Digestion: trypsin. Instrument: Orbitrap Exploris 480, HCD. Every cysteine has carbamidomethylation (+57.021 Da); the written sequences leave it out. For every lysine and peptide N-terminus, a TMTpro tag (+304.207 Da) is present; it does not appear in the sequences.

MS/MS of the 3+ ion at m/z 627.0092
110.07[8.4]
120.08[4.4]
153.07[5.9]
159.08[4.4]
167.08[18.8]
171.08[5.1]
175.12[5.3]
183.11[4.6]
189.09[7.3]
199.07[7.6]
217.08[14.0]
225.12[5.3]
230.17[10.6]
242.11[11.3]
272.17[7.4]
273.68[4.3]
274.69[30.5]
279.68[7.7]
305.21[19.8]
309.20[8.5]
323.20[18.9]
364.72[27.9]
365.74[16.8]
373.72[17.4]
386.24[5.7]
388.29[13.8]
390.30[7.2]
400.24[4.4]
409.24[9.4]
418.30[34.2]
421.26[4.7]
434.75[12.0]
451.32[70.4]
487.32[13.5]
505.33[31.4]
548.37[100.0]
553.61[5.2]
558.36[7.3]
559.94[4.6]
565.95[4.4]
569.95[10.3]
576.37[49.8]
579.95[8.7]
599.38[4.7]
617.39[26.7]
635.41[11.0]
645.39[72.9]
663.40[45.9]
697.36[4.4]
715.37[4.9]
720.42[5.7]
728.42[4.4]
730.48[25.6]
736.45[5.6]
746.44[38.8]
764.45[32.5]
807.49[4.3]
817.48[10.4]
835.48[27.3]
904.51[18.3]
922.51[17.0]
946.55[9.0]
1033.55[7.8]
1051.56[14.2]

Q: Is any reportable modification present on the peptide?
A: Yes. To be listed: phosphorylation on S10.

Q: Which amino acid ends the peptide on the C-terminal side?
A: The residue is lysine (K).

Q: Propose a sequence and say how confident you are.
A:
- LSASTASELS(+79.97)PK: firm

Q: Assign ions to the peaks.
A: 159.08 = internal SA, 171.08 = internal ST-H2O, 189.09 = internal ST, 199.07 = internal SE-H2O, 217.08 = internal SE, 274.69 = y2²⁺, 305.21 = cleaved tag, 309.20 = y3-H3PO4²⁺, 365.74 = y4-H3PO4²⁺, 390.30 = a1, 418.30 = b1, 451.32 = y1, 487.32 = b2-H2O, 505.33 = b2, 548.37 = y2, 558.36 = b3-H2O, 576.37 = b3, 617.39 = y3-H3PO4, 635.41 = a4, 645.39 = b4-H2O, 663.40 = b4, 697.36 = y3-H2O, 715.37 = y3, 730.48 = y4-H3PO4, 736.45 = a5, 746.44 = b5-H2O, 764.45 = b5, 807.49 = a6, 817.48 = b6-H2O, 835.48 = b6, 904.51 = b7-H2O, 922.51 = b7, 946.55 = y6-H3PO4, 1033.55 = b8-H2O, 1051.56 = b8

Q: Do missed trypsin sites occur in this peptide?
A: None.

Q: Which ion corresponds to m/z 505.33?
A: Identity of m/z 505.33: b2 - the first 2 residues (LS), charge 1+.

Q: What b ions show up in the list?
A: b1, b2, b3, b4, b5, b6, b7 and b8.

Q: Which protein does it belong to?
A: MAP7 domain-containing protein 1 (MAP7D1, Q3KQU3), residues 451 to 462.